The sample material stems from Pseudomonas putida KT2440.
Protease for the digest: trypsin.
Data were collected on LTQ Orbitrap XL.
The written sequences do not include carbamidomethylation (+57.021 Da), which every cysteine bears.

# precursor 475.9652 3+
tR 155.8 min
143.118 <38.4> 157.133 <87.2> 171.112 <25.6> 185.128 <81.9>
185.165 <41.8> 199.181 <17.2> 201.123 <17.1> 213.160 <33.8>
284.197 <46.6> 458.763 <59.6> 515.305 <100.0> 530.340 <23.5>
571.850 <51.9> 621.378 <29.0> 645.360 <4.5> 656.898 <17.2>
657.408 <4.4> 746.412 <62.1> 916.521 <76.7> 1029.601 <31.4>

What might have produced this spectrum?
LAVLLGITDKNLR
Match probability: 0.99

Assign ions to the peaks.
143.118 int AV-CO | 157.133 a2 | 171.112 int AV | 185.128 b2 | 185.165 int VL-CO | 213.160 int VL | 284.197 b3 | 458.763 y8^2 | 515.305 y9^2 | 530.340 y4 | 571.850 y10^2 | 621.378 y11^2 | 645.360 y5 | 656.898 y12^2 | 746.412 y6 | 916.521 y8 | 1029.601 y9

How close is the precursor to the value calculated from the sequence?
m/z (calc) = 475.9644; error = +1.6 ppm.

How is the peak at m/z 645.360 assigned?
The peak at m/z 645.360 comes from y5, that is, the last 5 residues (DKNLR), charge 1+.

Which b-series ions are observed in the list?
b2 and b3.

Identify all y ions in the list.
y4, y5, y6, y8, y9, y10, y11 and y12.